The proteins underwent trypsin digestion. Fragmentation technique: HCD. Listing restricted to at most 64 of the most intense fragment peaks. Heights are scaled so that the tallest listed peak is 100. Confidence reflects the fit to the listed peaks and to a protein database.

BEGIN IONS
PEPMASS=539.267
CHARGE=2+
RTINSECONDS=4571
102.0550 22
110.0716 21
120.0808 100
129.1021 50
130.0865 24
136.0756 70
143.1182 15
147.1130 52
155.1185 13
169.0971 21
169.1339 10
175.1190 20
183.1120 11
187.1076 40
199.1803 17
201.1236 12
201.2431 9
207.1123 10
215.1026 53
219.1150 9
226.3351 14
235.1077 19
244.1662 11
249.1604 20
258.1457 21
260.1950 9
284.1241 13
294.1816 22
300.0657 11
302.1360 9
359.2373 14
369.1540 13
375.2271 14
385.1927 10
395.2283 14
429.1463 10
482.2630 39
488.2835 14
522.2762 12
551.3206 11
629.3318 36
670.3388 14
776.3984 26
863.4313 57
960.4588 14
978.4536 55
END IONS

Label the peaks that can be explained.
147.1130: y1, 294.1816: y2, 395.2283: y3, 482.2630: y4, 629.3318: y5, 776.3984: y6, 863.4313: y7, 978.4536: y8, 215.1026: b2, 302.1360: b3, 129.1021: y1-H2O, 130.0865: y1-NH3, 960.4588: y8-H2O, 284.1241: b3-H2O, 187.1076: a2, 207.1123: internal SF-CO, 235.1077: internal SF, 120.0808: immonium F

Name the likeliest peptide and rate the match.
VN(+0.98)SFFSTFK
Confidence in the match: very high, 99%

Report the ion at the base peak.
It is immonium F at m/z 120.0808: the immonium ion of phenylalanine.

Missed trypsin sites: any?
Zero.

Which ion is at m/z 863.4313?
The annotation at m/z 863.4313 is y7, which stands for the last 7 residues (SFFSTFK), charge 1+.

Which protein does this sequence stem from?
Apolipoprotein A-IV (APOA4, P06727), residues 351 to 359.